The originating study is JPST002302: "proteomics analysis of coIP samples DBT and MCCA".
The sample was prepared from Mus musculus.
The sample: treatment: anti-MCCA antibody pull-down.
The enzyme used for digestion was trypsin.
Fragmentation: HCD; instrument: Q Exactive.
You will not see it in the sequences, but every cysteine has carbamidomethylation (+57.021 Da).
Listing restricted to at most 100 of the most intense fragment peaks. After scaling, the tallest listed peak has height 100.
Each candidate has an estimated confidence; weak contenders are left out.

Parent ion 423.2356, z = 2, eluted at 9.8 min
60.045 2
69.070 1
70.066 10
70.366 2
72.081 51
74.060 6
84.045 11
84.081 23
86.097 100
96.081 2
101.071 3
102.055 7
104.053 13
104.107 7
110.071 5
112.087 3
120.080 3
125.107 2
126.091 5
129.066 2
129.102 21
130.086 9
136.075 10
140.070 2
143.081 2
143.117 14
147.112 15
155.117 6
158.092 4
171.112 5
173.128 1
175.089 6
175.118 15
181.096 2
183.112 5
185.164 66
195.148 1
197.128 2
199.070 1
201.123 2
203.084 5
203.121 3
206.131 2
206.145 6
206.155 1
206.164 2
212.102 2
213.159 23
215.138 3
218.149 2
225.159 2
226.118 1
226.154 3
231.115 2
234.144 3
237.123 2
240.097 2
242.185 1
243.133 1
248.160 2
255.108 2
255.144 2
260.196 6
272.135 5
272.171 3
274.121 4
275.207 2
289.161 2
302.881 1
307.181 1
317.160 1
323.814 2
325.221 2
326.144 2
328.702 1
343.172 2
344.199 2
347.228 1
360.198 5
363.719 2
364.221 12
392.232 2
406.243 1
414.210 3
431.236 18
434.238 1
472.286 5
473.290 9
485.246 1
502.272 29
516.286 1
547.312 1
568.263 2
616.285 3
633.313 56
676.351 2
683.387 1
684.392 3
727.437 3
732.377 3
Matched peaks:
- Imm-V, 72.08
- Imm-L/I, 86.10
- Imm-M, 104.05
- Imm-R-NH3, 112.09
- int(AA), 143.08
- y1-NH3, 158.09
- int(MA-CO), 175.09
- y1, 175.12
- a2, 185.16
- b2-H2O, 195.15
- int(MA), 203.08
- int(VM-CO), 203.12
- b2, 213.16
- int(VM), 231.12
- y2-NH3, 272.14
- int(MAA), 274.12
- y2, 289.16
- y6++, 317.16
- y3-NH3, 343.17
- b3, 344.20
- y3, 360.20
- y4-NH3, 414.21
- y4, 431.24
- y5-NH3, 485.25
- y5, 502.27
- y6-NH3, 616.29
- y6, 633.31
- y7, 732.38
ID: LVMAAANR 0.99
Mods: none
Chemical formula: C35H64N12O10S
Theoretical neutral mass: 844.4589 Da
Precursor mass error: -2.7 ppm
Explained intensity: 59%
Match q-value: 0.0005
From protein: Trifunctional enzyme subunit beta, mitochondrial (Hadhb, Q99JY0)
Protein's organism: Mus musculus
Residues whose order the peaks leave open: none